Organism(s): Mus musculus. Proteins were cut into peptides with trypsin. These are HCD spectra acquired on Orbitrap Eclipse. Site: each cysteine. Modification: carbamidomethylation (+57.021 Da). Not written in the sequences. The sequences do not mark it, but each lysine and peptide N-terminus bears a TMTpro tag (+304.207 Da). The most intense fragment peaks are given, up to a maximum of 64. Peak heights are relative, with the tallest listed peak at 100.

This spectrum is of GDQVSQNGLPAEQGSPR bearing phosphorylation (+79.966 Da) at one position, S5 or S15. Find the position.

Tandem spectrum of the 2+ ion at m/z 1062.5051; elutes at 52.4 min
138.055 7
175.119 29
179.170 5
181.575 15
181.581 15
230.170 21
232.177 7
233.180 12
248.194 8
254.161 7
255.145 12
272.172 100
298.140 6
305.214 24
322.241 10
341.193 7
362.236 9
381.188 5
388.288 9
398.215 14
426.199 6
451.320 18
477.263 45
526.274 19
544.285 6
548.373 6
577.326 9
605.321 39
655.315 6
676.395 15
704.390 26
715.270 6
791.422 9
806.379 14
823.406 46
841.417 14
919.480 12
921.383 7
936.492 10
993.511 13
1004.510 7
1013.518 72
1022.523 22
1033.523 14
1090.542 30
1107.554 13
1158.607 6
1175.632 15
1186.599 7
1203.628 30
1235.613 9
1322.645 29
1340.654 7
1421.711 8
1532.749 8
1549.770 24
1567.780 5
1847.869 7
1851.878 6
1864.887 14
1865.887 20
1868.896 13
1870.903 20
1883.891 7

Site assignment: S15 (GDQVSQNGLPAEQGS[Phospho]PR). The fragment evidence, b7 at 1033.523, b8 at 1090.542 and b9 at 1203.628, agrees with S15 but not with S5.

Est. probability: 0.99
Fragment annotation:
| m/z | ion |
|---|---|
| 175.119 | y1 |
| 254.161 | y2-H2O |
| 255.145 | y2-NH3 |
| 272.172 | y2 |
| 298.140 | PAE internal |
| 305.214 | cleaved tag |
| 341.193 | y3-H3PO4 |
| 362.236 | b1 |
| 398.215 | y4-H3PO4 |
| 426.199 | PAEQ internal |
| 477.263 | b2 |
| 526.274 | y5-H3PO4 |
| 577.326 | a3 |
| 605.321 | b3 |
| 655.315 | y6-H3PO4 |
| 676.395 | a4 |
| 704.390 | b4 |
| 791.422 | b5 |
| 823.406 | y8-H3PO4 |
| 919.480 | b6 |
| 921.383 | y8 |
| 936.492 | y9-H3PO4 |
| 993.511 | y10-H3PO4 |
| 1013.518 | precursor-H3PO4++ |
| 1033.523 | b7 |
| 1090.542 | b8 |
| 1107.554 | y11-H3PO4 |
| 1175.632 | a9 |
| 1186.599 | b9-NH3 |
| 1203.628 | b9 |
| 1235.613 | y12-H3PO4 |
| 1322.645 | y13-H3PO4 |
| 1421.711 | y14-H3PO4 |
| 1549.770 | y15-H3PO4 |